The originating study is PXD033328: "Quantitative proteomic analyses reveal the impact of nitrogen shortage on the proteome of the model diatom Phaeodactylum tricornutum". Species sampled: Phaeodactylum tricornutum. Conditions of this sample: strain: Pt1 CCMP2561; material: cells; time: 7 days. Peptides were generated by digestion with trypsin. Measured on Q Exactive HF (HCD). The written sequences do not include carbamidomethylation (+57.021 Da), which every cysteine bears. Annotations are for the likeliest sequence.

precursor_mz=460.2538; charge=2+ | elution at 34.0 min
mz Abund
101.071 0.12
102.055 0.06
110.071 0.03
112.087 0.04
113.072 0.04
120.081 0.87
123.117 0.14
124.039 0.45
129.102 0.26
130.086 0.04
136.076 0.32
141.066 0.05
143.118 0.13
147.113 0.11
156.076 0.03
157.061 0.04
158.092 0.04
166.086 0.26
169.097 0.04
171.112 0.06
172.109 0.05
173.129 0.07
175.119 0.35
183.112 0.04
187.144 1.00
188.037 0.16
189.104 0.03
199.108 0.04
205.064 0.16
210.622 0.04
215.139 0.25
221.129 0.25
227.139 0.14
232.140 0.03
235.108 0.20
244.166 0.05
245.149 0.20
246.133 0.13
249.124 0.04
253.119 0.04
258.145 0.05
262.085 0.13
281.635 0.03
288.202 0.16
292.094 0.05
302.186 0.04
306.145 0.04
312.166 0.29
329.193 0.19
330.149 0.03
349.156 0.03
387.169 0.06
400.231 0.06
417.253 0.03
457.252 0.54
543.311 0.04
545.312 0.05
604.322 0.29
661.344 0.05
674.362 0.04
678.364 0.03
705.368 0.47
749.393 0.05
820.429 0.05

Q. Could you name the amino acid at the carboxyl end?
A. R, arginine.

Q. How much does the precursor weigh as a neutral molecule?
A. Applying (m/z − 1.00728) × 2 yields 918.493 Da.

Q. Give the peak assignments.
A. 112.09: R-NH3 immonium; 120.08: F immonium; 158.09: y1-NH3; 169.10: internal AP; 175.12: y1; 187.14: a2; 215.14: b2; 221.13: internal TF-CO; 232.14: y2; 249.12: internal TF; 306.15: internal TFG; 312.17: y3-NH3; 329.19: y3; 400.23: y4; 457.25: y5; 604.32: y6; 705.37: y7

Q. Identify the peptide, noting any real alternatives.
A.
1. TLTFGAPGR, 99%

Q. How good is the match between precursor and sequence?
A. The m/z calculates to 460.2534, so the error is +0.8 ppm.

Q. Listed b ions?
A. b2.

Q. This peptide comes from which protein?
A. Uncharacterized protein (PHATRDRAFT_46281, B7G0P6), residues 659 to 667.